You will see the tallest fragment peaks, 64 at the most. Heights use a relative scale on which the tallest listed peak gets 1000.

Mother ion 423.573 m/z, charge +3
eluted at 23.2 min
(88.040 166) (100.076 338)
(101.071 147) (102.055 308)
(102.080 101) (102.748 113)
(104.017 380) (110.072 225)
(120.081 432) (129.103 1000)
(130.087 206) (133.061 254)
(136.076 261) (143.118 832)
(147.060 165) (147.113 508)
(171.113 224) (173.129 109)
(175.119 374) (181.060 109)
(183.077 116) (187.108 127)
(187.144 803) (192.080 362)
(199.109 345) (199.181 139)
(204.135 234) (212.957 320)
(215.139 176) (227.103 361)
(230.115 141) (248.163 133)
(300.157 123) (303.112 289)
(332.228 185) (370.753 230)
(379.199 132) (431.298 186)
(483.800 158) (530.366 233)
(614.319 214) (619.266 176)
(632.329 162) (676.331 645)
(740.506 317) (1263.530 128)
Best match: C[Propionamide]QPEPLVVKGK (secure)
Mods: propionamide on C1
Chemical formula: C56H97N15O16S
Calculated mass: 1267.6958 Da
Matched intensity: 34%
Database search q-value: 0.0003
Organism: Bos taurus
Precursor neutral mass: 1267.697 Da
Residues whose order the peaks leave open: C1-Q2, P3-E4, P5-L6
Fragment annotation: 101.071 immonium Q | 102.055 immonium E | 129.103 y1-H2O | 130.087 y1-NH3 | 147.060 a1 | 147.113 y1 | 187.108 y2-NH3 | 204.135 y2 | 303.112 b2 | 332.228 y3 | 370.753 y7 2+ | 431.298 y4 | 483.800 y9 2+ | 530.366 y5 | 740.506 y7

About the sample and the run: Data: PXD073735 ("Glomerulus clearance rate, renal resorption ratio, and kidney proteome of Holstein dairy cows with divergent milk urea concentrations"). Origin (species): Bos taurus. Kidney cortex and medulla powder was lysed, separated by SDS-PAGE, and each lane cut into 10 slices for in-gel trypsin digestion. Peptides were run on EASY-nLC 1200 C18 nanoLC with a Q Exactive HF Orbitrap; slice data merged per animal. The sample: strain: German Holstein; material: kidney cortex and medulla; medium: total mixed ration, 15% crude protein. Enzymatic digestion was performed using trypsin. Spectra from Q Exactive HF.